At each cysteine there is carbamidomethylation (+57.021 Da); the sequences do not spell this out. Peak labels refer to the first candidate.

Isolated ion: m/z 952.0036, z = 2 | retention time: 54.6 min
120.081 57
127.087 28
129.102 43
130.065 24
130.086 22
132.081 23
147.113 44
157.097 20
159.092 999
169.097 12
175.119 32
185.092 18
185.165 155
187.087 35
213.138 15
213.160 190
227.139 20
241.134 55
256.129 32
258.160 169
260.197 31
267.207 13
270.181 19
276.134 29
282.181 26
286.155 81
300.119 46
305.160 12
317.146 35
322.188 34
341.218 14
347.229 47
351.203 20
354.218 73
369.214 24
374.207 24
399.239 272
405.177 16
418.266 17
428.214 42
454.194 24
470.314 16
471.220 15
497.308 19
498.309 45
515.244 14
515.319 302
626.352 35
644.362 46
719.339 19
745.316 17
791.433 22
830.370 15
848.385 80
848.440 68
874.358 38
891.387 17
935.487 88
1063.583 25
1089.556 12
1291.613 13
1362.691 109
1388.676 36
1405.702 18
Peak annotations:
ion	m/z
y1	147.113
y2	260.197
y3	347.229
y4	418.266
y5	515.319
y6	644.362
y7	791.433
y9	935.487
y13	1405.702
b2	213.160
b3	399.239
b4	498.309
b12	1388.676
y1-18	129.102
y1-17	130.086
y5-18	497.308
y6-18	626.352
y10-17	1089.556
y12-17	1291.613
a2	185.165
a4	470.314
PS-28 internal	157.097
PA internal	169.097
PS internal	185.092
PAS internal	256.129
VW-28 internal	258.160
VW internal	286.155
PSD internal	300.119
PASL internal	369.214
PSDK(carb) internal	471.220
immonium F	120.081
immonium W	159.092
Ranking:
1) LVWVPSDK(carb)SGFEPASLK - moderate
2) (carb)-LVWVPSDKSGFEPASLK - very low
Too few site-determining ions to place the modification firmly.
Protein: Myosin-9 (MYH9, P35579); Position in protein: 31-47; Protein's organism: Homo sapiens

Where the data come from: Biological source: Homo sapiens. Sample conditions: clinical group: histologically normal; time: adult; material: platelets; extract: SDS-PAGE gel protein fractionation; method: gel fractionation, LTQ Orbitrap Velos; fraction: 37. The peptides come from proteins digested with trypsin. Which fragmentation method? HCD.